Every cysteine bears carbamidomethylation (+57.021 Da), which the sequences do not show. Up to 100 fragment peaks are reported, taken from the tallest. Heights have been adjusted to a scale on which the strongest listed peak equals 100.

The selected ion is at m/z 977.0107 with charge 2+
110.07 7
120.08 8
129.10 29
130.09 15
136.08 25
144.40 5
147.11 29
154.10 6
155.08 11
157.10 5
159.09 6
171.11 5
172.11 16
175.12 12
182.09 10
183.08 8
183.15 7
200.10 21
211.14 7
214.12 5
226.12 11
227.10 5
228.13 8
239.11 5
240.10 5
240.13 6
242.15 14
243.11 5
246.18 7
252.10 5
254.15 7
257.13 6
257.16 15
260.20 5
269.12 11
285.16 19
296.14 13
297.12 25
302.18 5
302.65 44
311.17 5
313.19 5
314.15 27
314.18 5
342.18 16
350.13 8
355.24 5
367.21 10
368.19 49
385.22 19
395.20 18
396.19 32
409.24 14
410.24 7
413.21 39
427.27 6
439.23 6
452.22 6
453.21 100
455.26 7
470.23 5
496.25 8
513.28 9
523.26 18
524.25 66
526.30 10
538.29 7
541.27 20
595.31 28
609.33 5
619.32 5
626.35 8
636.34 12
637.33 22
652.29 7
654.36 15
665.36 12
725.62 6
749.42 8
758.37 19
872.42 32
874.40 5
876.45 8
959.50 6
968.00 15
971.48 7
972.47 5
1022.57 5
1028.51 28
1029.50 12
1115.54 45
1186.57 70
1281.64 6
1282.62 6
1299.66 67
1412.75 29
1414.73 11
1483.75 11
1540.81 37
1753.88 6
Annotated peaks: 129.10 (y1-H2O), 130.09 (y1-NH3), 136.08 (imm. Y), 147.11 (y1), 157.10 (internal GV), 172.11 (a2), 182.09 (b2-H2O), 183.08 (b2-NH3), 200.10 (b2), 214.12 (internal VN), 228.13 (internal VGA), 239.11 (b3-H2O), 240.10 (b3-NH3), 242.15 (internal GAI), 246.18 (y2), 257.13 (b3), 285.16 (internal AGGV), 296.14 (b4-H2O), 297.12 (b4-NH3), 314.15 (b4), 350.13 (internal YGE), 355.24 (internal GAII), 385.22 (a5), 395.20 (b5-H2O), 396.19 (b5-NH3), 409.24 (y3), 413.21 (b5), 452.22 (b6-H2O), 453.21 (b6-NH3), 470.23 (b6), 513.28 (a7), 523.26 (b7-H2O), 524.25 (b7-NH3), 538.29 (y4), 541.27 (b7), 595.31 (y5), 636.34 (b8-H2O), 637.33 (b8-NH3), 654.36 (b8), 749.42 (b9-H2O), 758.37 (y6), 872.42 (y7), 968.00 (p-H2O++), 971.48 (y8), 1028.51 (y9), 1115.54 (y10), 1186.57 (y11), 1281.64 (y12-H2O), 1282.62 (y12-NH3), 1299.66 (y12), 1412.75 (y13), 1483.75 (y14), 1540.81 (y15), 1753.88 (y18)
Putative peptide: QAGGVGAIIASGVNYGEYVK
ID confidence: 99%
Runners-up: none close
Modifications: none | Elemental formula: C87H137N23O28 | Calculated mass: 1952.0003 Da | Error: +3.3 ppm | Matched intensity: 73% | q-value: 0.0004 | Observed mass: 1952.007 Da

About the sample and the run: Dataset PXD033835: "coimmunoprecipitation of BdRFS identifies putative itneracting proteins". Source organism: Brachypodium distachyon. Recorded for this sample: material: leaf; health: healthy; extract: co-immunoprecipitation eluate, in-gel trypsin digest. The protein sample was treated with trypsin for digestion. Instrument and fragmentation method: Q Exactive HF, HCD.